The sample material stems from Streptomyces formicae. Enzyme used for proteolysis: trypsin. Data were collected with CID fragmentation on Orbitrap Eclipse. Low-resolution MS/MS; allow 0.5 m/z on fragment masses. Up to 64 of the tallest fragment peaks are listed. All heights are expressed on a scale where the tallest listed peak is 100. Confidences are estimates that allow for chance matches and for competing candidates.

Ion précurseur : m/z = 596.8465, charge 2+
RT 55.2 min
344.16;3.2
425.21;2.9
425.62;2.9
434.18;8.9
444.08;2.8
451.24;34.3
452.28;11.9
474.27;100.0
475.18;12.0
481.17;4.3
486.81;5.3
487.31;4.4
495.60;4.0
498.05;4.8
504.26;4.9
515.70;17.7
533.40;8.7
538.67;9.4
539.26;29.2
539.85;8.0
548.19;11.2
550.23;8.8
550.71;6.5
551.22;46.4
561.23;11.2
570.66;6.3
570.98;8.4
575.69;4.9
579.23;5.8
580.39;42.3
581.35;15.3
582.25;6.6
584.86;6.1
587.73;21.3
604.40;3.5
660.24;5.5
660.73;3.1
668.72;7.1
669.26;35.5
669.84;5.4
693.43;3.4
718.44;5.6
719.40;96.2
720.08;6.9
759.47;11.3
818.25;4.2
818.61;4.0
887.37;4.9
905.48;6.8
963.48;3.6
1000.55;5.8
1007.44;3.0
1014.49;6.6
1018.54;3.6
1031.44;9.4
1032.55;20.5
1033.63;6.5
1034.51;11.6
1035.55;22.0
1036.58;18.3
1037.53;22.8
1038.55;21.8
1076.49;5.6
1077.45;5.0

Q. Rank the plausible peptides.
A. (tmtpro)-EVADVSLR - confident, 99%

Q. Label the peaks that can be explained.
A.
b1 434.18
y4 474.27
y4 13C 475.18
b2 533.40
p-H2O(2+) 587.73
b3 604.40
y6 660.24
b4 719.40
y7 759.47
b5 818.61
b6-H2O 887.37
b6 905.48
b7-H2O 1000.55
b7 1018.54

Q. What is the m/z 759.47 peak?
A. At m/z 759.47: y7, corresponding to the last 7 residues (VADVSLR), charge 1+.

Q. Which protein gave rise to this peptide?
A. VWA domain-containing protein (J4032_30495, A0ABY3WUT4), residues 248 to 255; it is shared, with other genes numbering 1.